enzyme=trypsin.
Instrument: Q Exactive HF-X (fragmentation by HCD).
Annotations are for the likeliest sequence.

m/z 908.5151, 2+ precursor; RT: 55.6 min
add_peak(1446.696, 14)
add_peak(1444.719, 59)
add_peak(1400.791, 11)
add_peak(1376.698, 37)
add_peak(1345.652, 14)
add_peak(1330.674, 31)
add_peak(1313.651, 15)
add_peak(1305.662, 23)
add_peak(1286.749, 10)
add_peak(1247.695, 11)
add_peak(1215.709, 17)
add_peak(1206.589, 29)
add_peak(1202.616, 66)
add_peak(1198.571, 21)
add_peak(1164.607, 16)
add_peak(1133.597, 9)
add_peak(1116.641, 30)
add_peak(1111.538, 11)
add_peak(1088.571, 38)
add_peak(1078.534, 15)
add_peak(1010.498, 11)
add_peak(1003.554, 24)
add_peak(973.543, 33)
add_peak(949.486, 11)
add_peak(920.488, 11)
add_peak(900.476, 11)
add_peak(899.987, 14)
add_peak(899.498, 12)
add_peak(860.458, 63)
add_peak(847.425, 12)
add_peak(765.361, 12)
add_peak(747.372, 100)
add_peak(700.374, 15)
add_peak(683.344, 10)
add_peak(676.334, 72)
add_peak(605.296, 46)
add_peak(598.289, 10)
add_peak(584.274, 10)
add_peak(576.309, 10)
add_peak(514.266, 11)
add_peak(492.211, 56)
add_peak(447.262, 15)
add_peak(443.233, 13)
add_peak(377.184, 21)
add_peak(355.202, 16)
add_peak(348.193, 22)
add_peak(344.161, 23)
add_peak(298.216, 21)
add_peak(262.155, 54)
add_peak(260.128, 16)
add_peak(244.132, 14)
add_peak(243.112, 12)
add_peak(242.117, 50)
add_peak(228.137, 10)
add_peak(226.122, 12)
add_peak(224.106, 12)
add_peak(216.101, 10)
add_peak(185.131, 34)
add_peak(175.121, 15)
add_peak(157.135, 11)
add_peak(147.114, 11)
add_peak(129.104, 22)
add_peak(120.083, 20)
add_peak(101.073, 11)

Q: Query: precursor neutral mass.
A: The m/z less the proton mass (1.00728), all multiplied by 2, is 1815.016 Da.

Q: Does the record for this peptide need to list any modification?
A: No.

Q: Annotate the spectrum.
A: {"147.114": "y1 +K", "348.193": "y3 +SN", "447.262": "y4 +V", "576.309": "y5 +E", "1003.554": "y9", "1116.641": "y10 +I", "1215.709": "y11 +V", "1286.749": "y12 +A", "1400.791": "y13 +N", "244.132": "b2 +DK", "700.374": "b7", "129.104": "y1-H2O", "226.122": "b2-H2O", "584.274": "b6-NH3", "683.344": "b7-NH3", "899.498": "p-H2O^2+", "899.987": "p-NH3^2+"}

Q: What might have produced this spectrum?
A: DKTANAVISNLLEVSNK 90%
Probably mixed in: GTTLNQNDLLAAIDDSR, 2+, precursor 908.97. Ions: y1 175.121, b3 260.128, y2 262.155, y3 377.184, y4 492.211, y5 605.296, y6 676.334, y7 747.372, y8 860.458, y9 973.543, y10 1088.571, y11 1202.616, y12 1330.674, y13 1444.719